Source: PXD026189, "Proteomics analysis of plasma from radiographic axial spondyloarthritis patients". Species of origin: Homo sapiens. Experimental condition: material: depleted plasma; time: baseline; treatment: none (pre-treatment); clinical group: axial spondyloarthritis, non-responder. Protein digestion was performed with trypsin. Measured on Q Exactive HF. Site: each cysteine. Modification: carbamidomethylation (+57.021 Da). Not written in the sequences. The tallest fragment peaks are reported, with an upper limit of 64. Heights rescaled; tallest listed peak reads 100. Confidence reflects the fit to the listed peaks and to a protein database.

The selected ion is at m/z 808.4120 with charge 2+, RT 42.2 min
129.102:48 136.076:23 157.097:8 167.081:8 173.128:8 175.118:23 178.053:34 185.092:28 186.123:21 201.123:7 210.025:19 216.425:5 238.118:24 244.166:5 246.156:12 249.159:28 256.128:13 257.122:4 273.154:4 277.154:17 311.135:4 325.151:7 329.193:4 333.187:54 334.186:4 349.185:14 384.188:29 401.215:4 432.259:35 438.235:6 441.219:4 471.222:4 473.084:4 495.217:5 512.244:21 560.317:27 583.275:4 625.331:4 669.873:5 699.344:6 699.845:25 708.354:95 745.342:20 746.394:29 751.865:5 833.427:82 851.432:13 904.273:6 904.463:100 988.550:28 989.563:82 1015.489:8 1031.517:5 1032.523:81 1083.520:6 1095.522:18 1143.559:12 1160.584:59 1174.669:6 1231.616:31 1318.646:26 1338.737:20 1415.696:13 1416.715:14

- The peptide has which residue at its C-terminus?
  Arginine (R).

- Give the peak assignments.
  y1 +R (175.118) | y2 +A (246.156) | y3 +S (333.187) | y4 +V (432.259) | y5 +Q (560.317) | y6 +W (746.394) | y7 +S (833.427) | y8 +A (904.463) | y9 +Q (1032.523) | y10 +Q (1160.584) | y11 +A (1231.616) | y12 +S (1318.646) | y13 +P (1415.696) | y13++ (708.354) | y14++ +S (751.865) | b2 +LS (201.123) | y9-NH3 (1015.489) | y10-NH3 (1143.559) | y13-H2O++ (699.344) | y13-NH3++ (699.845) | b5-H2O (438.235) | a2 (173.128) | int(SP-CO) (157.097) | int(SP-H2O) (167.081) | int(SP) (185.092) | int(PSA-H2O) (238.118) | int(PSA) (256.128) | int(QQ) (257.122) | int(PSAQ) (384.188) | int(PSAQQ) (512.244)

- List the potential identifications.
  LSPSAQQASWQVSAR [secure, 99%]

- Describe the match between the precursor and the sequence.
  Against the calculated m/z of 808.4130, the error is -1.2 ppm.

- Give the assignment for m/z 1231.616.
  m/z 1231.616 = y11; the last 11 residues (AQQASWQVSAR), charge 1+.

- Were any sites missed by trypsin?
  None.